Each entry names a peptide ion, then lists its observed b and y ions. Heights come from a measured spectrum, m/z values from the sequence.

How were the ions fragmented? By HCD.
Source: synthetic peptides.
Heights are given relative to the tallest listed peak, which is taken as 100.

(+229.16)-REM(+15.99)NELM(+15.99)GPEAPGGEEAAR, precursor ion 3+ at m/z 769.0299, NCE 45
175.119(41) (y1)
193.639(4) (b1++)
246.156(6) (y2)
258.161(3) (b2++)
317.193(24) (y3)
386.271(7) (b1)
388.700(2) (b4++)
393.691(11) (y8++)
429.209(2) (y9++)
446.236(22) (y4)
453.221(17) (b5++)
509.763(7) (b6++)
515.314(4) (b2)
575.278(3) (y5)
583.281(2) (b7++)
611.792(3) (b8++)
632.300(13) (y6)
689.321(45) (y7)
724.839(1) (b10++)
760.358(2) (b11++)
786.374(100) (y8)
857.411(33) (y9)
905.435(6) (b5)
986.454(12) (y10)
1018.519(2) (b6)
1083.506(13) (y11)
1140.528(18) (y12)
1165.554(1) (b7)
1222.576(1) (b8)

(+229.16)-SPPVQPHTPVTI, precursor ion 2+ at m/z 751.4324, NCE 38
132.102(1) (y1)
233.150(20) (y2)
317.202(34) (b1)
332.218(2) (y3)
414.255(6) (b2)
429.271(14) (y4)
486.777(26) (b7++)
511.308(1) (b3)
530.318(4) (y5)
537.301(28) (b8++)
585.827(6) (b9++)
610.376(42) (b4)
635.361(3) (b10++)
667.377(1) (y6)
685.885(2) (b11++)
738.435(100) (b5)
764.430(3) (y7)
835.488(2) (b6)
972.546(7) (b7)
1073.594(2) (b8)
1185.663(2) (y11)

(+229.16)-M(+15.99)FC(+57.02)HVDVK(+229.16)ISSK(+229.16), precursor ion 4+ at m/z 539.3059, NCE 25
376.276(5) (y1)
411.185(43) (b4++)
460.720(25) (b5++)
463.308(6) (y2)
490.973(6) (y9+++)
497.933(12) (b8+++)
510.845(13) (y5++)
518.233(14) (b6++)
550.340(10) (y3)
560.379(21) (y6++)
564.639(4) (b10+++)
567.767(4) (b7++)
593.339(3) (y11+++)
617.892(100) (y7++)
663.424(6) (y4)
667.426(43) (y8++)
684.305(6) (b3)
735.956(5) (y9++)
821.364(6) (b4)

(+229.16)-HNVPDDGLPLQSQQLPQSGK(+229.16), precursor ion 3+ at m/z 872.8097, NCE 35
339.200(17) (b4++)
367.229(7) (b1)
373.224(8) (y5++)
376.276(23) (y1)
433.297(16) (y2)
481.272(22) (b2)
482.738(14) (b7++)
520.329(24) (y3)
539.280(6) (b8++)
580.340(47) (b3)
587.806(2) (b9++)
648.388(8) (y4)
677.393(1) (b4)
745.441(100) (y5)
792.420(10) (b5)
855.491(4) (y14++)
858.525(13) (y6)
907.447(17) (b6)
964.469(18) (b7)
986.583(2) (y7)
1077.553(49) (b8)
1201.674(5) (y9)
1287.689(7) (b10)
1415.748(4) (b11)